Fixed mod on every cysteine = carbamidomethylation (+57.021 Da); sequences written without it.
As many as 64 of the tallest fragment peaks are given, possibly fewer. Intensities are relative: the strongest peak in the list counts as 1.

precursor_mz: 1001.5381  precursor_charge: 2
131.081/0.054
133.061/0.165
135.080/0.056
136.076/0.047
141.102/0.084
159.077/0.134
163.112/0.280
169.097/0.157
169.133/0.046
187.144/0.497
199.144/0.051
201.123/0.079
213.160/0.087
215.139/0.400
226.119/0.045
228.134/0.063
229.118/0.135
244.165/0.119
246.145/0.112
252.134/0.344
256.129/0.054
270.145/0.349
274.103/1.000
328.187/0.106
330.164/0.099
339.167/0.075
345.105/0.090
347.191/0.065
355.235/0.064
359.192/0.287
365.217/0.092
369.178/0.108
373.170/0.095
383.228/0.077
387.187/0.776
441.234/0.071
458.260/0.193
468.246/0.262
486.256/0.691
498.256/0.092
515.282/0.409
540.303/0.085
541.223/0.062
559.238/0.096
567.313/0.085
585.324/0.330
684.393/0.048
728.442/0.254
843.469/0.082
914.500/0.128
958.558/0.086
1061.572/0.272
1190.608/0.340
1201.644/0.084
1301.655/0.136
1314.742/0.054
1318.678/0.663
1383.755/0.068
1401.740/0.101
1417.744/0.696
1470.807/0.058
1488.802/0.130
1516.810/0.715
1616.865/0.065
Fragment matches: [(244.165, "y2"), (728.442, "y6"), (843.469, "y7"), (914.500, "y8"), (1061.572, "y9"), (1190.608, "y10"), (1318.678, "y11"), (1417.744, "y12"), (1516.810, "y13"), (159.077, "b2"), (274.103, "b3"), (387.187, "b4"), (486.256, "b5"), (585.324, "b6"), (684.393, "b7"), (1301.655, "y11-17"), (369.178, "b4-18"), (468.246, "b5-18"), (567.313, "b6-18"), (131.081, "a2"), (359.192, "a4"), (458.260, "a5"), (199.144, "int(VV)"), (201.123, "int(IS)"), (213.160, "int(LV)"), (228.134, "int(VQ)"), (229.118, "int(DL)"), (328.187, "int(DLV)")]
ID: SADLVVVQEFADQISRPK
Match probability: 99%
Molecular formula: C88H144N24O29
Monoisotopic mass: 2001.0531 Da
Matched intensity: 62%
Cleavages seen: 12 of 17
Neutral mass: 2001.062 Da
Order taken from the database: S1-A2, Q13-R16, P17-K18

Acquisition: The sample material stems from Synechococcus elongatus PCC 7942 = FACHB-805. Sample details: strain: PCC 7942; material: cells; genotype: sucrose export strain (CscB-SPS); extract: streptavidin-enriched biotinylated proteins; comparison: RpaA-APEX2 bait versus parent strain without fusion. The digestion used trypsin. MS instrument: Q Exactive. Where isotope peaks gave a fragment's charge, it was converted to its singly charged m/z.